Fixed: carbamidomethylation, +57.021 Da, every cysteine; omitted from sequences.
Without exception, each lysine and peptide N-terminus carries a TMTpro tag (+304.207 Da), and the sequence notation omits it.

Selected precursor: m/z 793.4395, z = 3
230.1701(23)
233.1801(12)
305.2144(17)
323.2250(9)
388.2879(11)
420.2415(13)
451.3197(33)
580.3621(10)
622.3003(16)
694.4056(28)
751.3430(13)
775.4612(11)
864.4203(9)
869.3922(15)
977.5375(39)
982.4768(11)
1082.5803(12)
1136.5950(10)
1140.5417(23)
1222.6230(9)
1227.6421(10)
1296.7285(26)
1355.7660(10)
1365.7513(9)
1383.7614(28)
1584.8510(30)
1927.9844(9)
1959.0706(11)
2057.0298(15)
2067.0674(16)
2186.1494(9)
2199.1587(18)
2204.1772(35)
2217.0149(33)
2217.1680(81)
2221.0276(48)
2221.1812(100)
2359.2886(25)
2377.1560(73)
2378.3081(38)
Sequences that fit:
  DSDELKSW(ox)VNEK: moderate
Assignments: 977.5375 is y5-H2O; 2378.3081 is precursor; 451.3197 is y1; 1383.7614 is b7; 694.4056 is y3; 1296.7285 is b6; 305.2144 is intact tag; 622.3003 is b3; 751.3430 is b4; 420.2415 is b1; 1082.5803 is y6; 1959.0706 is y11; 775.4612 is y4-H2O; 1355.7660 is a7; 580.3621 is y2; 864.4203 is b5; 1365.7513 is b7-H2O; 1927.9844 is b11

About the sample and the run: Derived from Rattus norvegicus. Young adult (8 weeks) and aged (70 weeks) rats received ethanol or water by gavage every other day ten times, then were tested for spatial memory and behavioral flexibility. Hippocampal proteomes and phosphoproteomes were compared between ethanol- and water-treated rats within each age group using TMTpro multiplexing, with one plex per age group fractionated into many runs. Experimental condition: material: hippocampus; time: young adult (8 weeks old at start); tmt mix: ethanol gavage and water gavage rats; fraction: 22. Protease for the digest: trypsin. These spectra were measured on Q Exactive HF.